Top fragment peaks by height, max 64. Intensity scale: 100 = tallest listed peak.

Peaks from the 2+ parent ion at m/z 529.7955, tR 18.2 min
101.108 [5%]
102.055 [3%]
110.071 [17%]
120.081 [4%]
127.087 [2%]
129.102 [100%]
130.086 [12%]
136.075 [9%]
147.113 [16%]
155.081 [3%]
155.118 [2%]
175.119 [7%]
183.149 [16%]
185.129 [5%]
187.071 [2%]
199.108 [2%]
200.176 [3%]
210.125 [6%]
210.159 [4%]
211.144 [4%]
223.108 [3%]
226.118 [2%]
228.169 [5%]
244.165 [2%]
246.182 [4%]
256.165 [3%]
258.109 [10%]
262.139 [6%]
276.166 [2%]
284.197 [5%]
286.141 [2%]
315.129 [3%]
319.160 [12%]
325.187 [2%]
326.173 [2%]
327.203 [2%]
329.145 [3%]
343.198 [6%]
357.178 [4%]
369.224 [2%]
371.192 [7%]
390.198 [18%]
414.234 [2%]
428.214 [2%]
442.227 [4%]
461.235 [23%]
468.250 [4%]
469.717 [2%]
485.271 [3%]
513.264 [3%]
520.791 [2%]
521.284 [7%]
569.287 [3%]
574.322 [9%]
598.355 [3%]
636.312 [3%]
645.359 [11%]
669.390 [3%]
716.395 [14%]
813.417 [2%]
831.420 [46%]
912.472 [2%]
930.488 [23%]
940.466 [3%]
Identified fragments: 147.113 [y1]; 262.139 [y2]; 319.160 [y3]; 390.198 [y4]; 461.235 [y5]; 574.322 [y6]; 645.359 [y7]; 716.395 [y8]; 831.420 [y9]; 930.488 [y10]; 228.169 [b2]; 343.198 [b3]; 414.234 [b4]; 485.271 [b5]; 598.355 [b6]; 669.390 [b7]; 912.472 [b10]; 129.102 [y1-H2O]; 130.086 [y1-NH3]; 813.417 [y9-H2O]; 210.159 [b2-H2O]; 211.144 [b2-NH3]; 325.187 [b3-H2O]; 326.173 [b3-NH3]; 101.108 [a1]; 200.176 [a2]; 520.791 [parent-H2O^2]; 521.284 [parent-NH3^2]; 185.129 [internal-AI]; 187.071 [internal-DA]; 256.165 [internal-AAI]; 258.109 [internal-DAA]; 286.141 [internal-VDA]; 315.129 [internal-AAGD]; 327.203 [internal-AAIA]; 357.178 [internal-VDAA]; 371.192 [internal-DAAI]
What it could be:
#1 KVDAAIAAGDK | very strong, 99%
Modified residues: none; Error: -0.3 ppm; Share of listed intensity explained: 76%; Bonds covered: 10 of 10; Observed mass: 1057.576 Da; Order not shown by the fragments: none

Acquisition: Digested with trypsin. Which instrument? Q Exactive HF.